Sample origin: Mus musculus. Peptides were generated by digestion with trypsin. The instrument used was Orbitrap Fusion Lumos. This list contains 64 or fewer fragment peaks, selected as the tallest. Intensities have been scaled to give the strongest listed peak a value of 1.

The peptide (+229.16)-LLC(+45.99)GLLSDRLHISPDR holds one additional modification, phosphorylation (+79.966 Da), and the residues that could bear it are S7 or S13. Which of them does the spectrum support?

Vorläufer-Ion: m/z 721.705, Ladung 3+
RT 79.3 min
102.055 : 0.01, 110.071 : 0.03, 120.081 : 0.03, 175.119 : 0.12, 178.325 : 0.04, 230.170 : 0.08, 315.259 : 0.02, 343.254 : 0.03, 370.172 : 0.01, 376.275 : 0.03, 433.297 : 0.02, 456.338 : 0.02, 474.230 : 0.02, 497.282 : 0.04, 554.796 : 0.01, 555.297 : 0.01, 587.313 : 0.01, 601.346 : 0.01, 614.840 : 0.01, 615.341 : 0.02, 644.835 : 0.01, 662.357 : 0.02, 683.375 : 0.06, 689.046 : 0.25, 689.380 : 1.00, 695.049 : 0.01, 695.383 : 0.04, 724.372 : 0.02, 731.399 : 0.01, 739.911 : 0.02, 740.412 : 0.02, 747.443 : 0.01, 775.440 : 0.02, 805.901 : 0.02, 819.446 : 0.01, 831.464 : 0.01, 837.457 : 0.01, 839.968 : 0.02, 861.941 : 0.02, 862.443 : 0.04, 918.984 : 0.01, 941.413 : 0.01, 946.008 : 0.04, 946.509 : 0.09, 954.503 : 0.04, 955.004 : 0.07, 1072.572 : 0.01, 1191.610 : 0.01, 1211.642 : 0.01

Putting the modification on S7 matches y4+ at 474.230, y8++ at 497.282 and y6+ at 724.372; putting it on S13 does not. The modification is assigned to S7: (+229.16)-LLC(+45.99)GLLS(+79.97)DRLHISPDR.

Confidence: very strong
Peak annotations:
110.071	imm. H
175.119	y1+
230.170	whole tag
315.259	a1+
343.254	b1+
370.172	y3-NH3+
456.338	b2+
474.230	y4+
497.282	y8++
554.796	y9++
555.297	y9++ isotope
587.313	y5+
614.840	b9-H3PO4++
615.341	b9-H3PO4++ isotope
662.357	b4+
689.046	precursor-H3PO4+++
724.372	y6+
739.911	b11-H3PO4++
740.412	b11-H3PO4++ isotope
747.443	a5+
775.440	b5+
819.446	y7-H2O+
837.457	y7+
839.968	b13-H3PO4++
861.941	y15-H3PO4++
946.008	b15-H3PO4++
1072.572	b8-H3PO4+